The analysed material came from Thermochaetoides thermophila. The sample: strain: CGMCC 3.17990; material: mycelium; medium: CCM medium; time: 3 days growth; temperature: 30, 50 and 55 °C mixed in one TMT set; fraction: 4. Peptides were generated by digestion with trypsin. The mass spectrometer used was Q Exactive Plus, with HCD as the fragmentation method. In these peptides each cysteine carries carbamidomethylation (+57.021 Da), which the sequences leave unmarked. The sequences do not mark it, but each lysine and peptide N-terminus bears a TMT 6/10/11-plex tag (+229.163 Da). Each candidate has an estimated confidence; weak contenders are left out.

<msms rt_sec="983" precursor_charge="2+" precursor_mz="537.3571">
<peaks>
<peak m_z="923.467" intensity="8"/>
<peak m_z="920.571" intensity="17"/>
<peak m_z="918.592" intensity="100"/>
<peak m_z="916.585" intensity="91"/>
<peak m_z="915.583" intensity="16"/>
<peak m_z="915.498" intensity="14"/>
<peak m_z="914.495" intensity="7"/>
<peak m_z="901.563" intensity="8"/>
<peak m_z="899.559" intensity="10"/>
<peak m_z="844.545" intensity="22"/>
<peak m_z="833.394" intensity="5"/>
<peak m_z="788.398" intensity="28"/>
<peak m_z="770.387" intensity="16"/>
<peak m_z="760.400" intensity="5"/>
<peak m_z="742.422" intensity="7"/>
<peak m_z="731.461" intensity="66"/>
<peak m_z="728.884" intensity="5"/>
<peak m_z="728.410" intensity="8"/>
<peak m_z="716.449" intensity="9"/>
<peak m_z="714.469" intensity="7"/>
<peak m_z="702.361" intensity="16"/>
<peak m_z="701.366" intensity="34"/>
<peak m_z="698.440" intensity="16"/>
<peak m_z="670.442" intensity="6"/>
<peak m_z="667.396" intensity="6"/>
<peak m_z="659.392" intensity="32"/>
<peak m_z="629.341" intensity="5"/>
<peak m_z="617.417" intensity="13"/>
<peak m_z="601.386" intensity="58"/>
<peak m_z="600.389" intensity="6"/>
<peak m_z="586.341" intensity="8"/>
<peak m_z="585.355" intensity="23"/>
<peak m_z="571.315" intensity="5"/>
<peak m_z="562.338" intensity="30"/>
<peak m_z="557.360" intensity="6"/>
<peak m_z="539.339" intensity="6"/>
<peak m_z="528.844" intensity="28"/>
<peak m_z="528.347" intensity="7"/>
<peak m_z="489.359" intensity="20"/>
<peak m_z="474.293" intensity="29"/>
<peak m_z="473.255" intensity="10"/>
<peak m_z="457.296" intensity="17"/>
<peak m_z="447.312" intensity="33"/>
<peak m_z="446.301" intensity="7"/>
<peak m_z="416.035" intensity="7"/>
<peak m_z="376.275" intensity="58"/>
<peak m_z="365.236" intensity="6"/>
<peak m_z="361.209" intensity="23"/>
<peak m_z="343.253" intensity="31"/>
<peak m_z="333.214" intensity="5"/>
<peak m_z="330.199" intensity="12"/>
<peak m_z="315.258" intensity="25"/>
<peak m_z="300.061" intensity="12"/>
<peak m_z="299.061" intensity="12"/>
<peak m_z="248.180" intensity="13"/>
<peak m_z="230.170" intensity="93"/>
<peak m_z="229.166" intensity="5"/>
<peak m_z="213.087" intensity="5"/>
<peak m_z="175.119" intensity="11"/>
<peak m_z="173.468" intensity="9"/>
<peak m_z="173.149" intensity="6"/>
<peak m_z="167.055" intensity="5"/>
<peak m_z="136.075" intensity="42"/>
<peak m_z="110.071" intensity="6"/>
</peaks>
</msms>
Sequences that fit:
- IGGLGAK: 0.75
- anything else: 0.25
Neutral mass: 1072.700 Da
Marked peaks:
ion	m/z
y1	376.28
y2	447.31
y4	617.42
y6	731.46
b1	343.25
b3	457.30
b6	698.44
y4-NH3	600.39
a1	315.26
a6	670.44
precursor-H2O^2	528.35
precursor-NH3^2	528.84
tag ion	230.17